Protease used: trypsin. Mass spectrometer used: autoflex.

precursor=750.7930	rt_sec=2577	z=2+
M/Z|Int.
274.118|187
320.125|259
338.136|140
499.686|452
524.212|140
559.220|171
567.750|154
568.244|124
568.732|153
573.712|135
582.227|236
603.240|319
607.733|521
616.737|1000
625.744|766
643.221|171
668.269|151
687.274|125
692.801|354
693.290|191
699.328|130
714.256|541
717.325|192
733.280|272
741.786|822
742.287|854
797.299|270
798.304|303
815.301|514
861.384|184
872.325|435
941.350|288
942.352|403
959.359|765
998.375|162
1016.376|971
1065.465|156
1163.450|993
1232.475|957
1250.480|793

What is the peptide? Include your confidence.
RGS[Phospho]FDATGSGFSMT
Confidence in the match: 99%

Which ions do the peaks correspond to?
[(320.125, "y3-H2O+"), (338.136, "y3+"), (499.686, "b10-H2O++"), (524.212, "y5-H2O+"), (573.712, "b11-NH3++"), (582.227, "b11++"), (616.737, "b12-H2O++"), (625.744, "b12++"), (643.221, "b5+"), (668.269, "y7-H2O+"), (714.256, "b6+"), (717.325, "b7-H3PO4+"), (741.786, "parent-H2O++"), (742.287, "parent-NH3++"), (797.299, "b7-H2O+"), (815.301, "b7+"), (861.384, "b9-H3PO4+"), (872.325, "b8+"), (941.350, "b9-H2O+"), (959.359, "b9+"), (998.375, "b10-H2O+"), (1016.376, "b10+"), (1065.465, "b11-H3PO4+"), (1163.450, "b11+"), (1232.475, "b12-H2O+"), (1250.480, "b12+")]